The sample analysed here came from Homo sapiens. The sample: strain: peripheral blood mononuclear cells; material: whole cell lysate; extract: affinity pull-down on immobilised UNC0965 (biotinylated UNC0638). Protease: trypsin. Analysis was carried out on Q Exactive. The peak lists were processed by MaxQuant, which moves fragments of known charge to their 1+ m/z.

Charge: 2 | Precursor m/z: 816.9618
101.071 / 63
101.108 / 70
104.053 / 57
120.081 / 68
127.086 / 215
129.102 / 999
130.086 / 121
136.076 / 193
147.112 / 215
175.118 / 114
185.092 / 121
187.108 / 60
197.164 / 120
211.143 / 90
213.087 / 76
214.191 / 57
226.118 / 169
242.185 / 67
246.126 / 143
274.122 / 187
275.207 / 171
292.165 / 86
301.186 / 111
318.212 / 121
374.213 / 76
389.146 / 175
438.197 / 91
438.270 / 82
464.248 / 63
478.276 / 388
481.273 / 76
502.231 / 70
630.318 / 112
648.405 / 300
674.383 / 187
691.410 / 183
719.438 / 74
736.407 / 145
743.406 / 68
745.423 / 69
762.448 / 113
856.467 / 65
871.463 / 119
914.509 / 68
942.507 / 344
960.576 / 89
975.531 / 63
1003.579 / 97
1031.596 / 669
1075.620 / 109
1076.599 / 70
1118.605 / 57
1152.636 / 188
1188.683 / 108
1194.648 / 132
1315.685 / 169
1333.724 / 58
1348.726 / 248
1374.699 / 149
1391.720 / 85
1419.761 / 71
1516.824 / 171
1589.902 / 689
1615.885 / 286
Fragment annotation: imm(Q) 101.071, a1 101.108, y1-H2O 129.102, y1-NH3 130.086, imm(Y) 136.076, y1 147.112, a2 214.191, b2 242.185, y2-NH3 301.186, y2 318.212, a3 374.213, C(cam)LD internal 389.146, y3-NH3 464.248, y3 481.273, IC(cam)LD internal 502.231, b5 630.318, y5-NH3 674.383, y5 691.410, b6 743.406, y6-NH3 745.423, y6 762.448, b7 871.463, a8 914.509, b8 942.507, y8 1003.579, y9 1118.605, b10 1152.636, b11 1315.685, y11-NH3 1374.699, y11 1391.720
First choice: KIC(cam)LDLQAPLYK(carb)K [probable]
Elemental formula: C74H125N19O20S | Precursor mass error: +1.3 ppm | Explained intensity: 45% | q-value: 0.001 | Protein's organism: Homo sapiens | Measured neutral mass: 1631.909 Da